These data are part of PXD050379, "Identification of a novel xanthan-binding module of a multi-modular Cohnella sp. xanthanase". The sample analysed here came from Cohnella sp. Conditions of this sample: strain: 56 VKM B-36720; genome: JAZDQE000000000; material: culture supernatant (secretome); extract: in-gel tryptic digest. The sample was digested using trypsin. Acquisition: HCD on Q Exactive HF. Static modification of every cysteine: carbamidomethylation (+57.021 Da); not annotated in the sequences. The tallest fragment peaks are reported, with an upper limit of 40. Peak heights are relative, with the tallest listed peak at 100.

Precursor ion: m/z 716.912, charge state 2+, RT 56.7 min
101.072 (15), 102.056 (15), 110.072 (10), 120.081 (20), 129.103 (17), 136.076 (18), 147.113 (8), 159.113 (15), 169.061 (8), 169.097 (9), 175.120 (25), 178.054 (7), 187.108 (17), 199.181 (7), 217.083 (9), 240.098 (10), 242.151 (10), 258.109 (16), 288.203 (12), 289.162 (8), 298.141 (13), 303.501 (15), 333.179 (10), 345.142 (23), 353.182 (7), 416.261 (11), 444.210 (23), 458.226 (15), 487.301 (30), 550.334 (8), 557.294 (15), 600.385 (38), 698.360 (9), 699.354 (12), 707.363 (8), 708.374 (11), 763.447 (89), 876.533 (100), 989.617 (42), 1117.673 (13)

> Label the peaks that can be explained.
175.120 y1+ +R, 288.203 y2+ +L, 416.261 y3+ +Q, 487.301 y4+ +A, 600.385 y5+ +L, 763.447 y6+ +Y, 876.533 y7+ +L, 989.617 y8+ +I, 1117.673 y9+ +Q, 187.108 b2+ +VS, 444.210 b4+ +EQ, 557.294 b5+ +I, 169.097 b2-H2O+, 298.141 b3-H2O+, 159.113 a2+, 217.083 int SE, 240.098 int EQ-H2O, 242.151 int QI, 258.109 int EQ, 345.142 int SEQ, 458.226 int SEQI, 101.072 immonium Q, 102.056 immonium E, 136.076 immonium Y

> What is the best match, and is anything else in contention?
  VSEQILYLAQLR | 99%

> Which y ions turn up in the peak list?
y1, y2, y3, y4, y5, y6, y7, y8 and y9.

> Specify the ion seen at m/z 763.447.
Peak m/z 763.447 -> y6+: the last 6 residues (YLAQLR), charge 1+.

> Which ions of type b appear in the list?
b2, b4 and b5.

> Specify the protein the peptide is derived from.
ABC-2 type transport system ATP-binding protein (DFP98_10490, A0A3D9KFY8, Cohnella phaseoli), residues 90 to 101; it is shared, with other genes numbering 1.